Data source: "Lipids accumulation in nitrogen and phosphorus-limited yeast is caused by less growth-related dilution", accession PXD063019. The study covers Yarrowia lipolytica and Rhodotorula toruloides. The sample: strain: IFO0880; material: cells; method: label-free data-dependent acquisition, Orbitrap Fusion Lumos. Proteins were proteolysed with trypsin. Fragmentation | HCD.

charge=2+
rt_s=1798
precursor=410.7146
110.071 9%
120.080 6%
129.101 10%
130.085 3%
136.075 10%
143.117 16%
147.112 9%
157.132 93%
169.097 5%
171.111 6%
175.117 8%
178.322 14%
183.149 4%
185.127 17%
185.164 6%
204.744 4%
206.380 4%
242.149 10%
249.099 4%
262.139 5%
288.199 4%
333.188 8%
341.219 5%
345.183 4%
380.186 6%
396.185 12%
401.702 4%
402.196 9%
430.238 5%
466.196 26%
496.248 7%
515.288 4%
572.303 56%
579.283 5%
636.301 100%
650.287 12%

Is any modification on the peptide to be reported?
Yes, the peptide is modified: oxidation on M6.

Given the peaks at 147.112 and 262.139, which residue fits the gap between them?
Subtraction gives 115.027, which matches the residue mass of aspartate (D) (115.027).

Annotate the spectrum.
129.101 y_1-H2O; 130.085 y_1-NH3; 143.117 internal LG-CO; 147.112 y_1; 157.132 a_2; 171.111 internal LG; 185.127 b_2; 242.149 b_3; 262.139 y_2; 341.219 internal LGLG; 402.196 y_4-CH4SO; 466.196 y_4; 572.303 y_6-CH4SO; 579.283 y_5; 636.301 y_6

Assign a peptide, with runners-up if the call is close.
1) ALGLGM[Oxidation]DK: confident, 98%

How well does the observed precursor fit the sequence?
Calculated m/z 410.7153 implies an error of -1.7 ppm.

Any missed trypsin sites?
No missed sites.

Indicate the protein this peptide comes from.
RHTO0S03e12618g1_1 (RHTO0S_03e12618g, A0A061AM96, Rhodotorula toruloides), residues 353 to 360; the same sequence is also encoded elsewhere (other genes: 3).

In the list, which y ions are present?
y1, y2, y4, y5 and y6.